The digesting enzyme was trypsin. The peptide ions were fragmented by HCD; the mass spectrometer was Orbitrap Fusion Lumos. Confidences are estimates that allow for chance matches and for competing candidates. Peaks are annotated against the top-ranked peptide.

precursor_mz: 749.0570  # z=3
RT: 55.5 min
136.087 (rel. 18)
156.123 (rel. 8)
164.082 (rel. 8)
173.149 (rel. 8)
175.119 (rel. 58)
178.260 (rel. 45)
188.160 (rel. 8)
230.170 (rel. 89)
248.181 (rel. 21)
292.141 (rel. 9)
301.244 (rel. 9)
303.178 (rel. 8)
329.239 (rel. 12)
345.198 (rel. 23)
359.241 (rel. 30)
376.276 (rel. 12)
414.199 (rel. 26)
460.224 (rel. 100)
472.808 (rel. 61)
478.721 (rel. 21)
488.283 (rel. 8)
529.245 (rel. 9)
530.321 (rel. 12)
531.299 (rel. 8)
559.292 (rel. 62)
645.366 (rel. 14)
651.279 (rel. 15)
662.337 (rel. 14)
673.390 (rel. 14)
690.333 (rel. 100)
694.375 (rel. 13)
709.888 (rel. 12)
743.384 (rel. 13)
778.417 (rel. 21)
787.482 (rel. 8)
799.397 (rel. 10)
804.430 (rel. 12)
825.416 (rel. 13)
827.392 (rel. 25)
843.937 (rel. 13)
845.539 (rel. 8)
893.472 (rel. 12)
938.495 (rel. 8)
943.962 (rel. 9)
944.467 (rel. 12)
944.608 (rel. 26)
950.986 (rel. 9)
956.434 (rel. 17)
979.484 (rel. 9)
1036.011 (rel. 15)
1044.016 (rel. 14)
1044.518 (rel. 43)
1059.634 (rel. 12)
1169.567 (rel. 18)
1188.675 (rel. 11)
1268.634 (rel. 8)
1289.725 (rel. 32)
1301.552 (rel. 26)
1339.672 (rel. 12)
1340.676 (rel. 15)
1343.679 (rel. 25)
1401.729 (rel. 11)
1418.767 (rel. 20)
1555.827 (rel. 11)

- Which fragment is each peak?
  [(175.119, "y1"), (230.170, "tag ion"), (345.198, "b1"), (359.241, "y3"), (414.199, "b5^2+"), (460.224, "b2"), (472.808, "y6^2+"), (478.721, "b6^2+"), (488.283, "y4"), (529.245, "b7^2+"), (530.321, "y7^2+"), (531.299, "a3"), (559.292, "b3"), (645.366, "y9^2+"), (651.279, "b9^2+"), (662.337, "a4"), (690.333, "b4"), (709.888, "y10^2+"), (743.384, "precursor-NH3^3+"), (778.417, "y11^2+"), (799.397, "a5"), (827.392, "b5"), (843.937, "y12^2+"), (845.539, "y5"), (893.472, "y13^2+"), (943.962, "b12^2+"), (944.467, "b12^2+ M+1"), (944.608, "y6"), (950.986, "y14^2+"), (956.434, "b6"), (979.484, "b13^2+"), (1059.634, "y7"), (1188.675, "y8"), (1289.725, "y9"), (1301.552, "b9"), (1401.729, "y10-NH3"), (1418.767, "y10"), (1555.827, "y11")]

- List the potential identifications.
  (tmt)-DDVMHETEDVK(tmt)EAIR
Probability: 99%
Apparently also in the isolation window: (tmt)-VC(cam)ALMSC(cam)AK(tmt) (2+, m/z 749.40): y1 376.276, b4 673.390, y4 694.375, b5 804.430, y5 825.416, y6 938.495, y8 1169.567